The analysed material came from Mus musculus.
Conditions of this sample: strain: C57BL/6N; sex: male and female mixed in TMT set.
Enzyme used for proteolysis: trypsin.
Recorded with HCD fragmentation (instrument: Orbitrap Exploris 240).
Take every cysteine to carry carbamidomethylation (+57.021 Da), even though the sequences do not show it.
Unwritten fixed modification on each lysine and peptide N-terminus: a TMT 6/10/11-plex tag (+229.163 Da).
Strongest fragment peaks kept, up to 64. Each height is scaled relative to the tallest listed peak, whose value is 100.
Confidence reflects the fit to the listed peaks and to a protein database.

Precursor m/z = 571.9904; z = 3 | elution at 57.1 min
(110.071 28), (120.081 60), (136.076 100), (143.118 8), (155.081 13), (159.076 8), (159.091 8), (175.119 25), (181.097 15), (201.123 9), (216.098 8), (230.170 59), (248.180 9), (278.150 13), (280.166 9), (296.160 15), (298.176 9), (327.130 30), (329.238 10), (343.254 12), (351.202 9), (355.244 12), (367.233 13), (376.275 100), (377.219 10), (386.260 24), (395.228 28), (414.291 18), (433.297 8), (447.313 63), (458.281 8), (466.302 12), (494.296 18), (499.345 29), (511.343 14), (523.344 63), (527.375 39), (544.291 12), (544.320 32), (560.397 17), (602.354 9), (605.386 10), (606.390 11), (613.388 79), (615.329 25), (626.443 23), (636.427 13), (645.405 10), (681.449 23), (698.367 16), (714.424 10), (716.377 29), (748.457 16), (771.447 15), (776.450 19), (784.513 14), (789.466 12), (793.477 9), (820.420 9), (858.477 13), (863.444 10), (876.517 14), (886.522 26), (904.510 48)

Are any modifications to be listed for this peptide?
None to report.

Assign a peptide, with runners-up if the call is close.
GEQATFNTLFK
ID confidence: 99%
Competing matches: none in contention

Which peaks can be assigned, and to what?
y1 (376.275), y2 (523.344), y3 (636.427), b3 (544.291), b4 (615.329), b5 (716.377), b6 (863.444), b5-18 (698.367), immonium F (120.081), whole tag (230.170)

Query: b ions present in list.
b3, b4, b5 and b6.

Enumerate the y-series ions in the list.
y1, y2 and y3.

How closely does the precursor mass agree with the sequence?
Error -0.6 ppm vs. calculated m/z 571.9907.

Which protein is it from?
Cytochrome P450 2A12 (Cyp2a12, P56593), residues 101 to 111 (not unique: other genes encoding it, 1).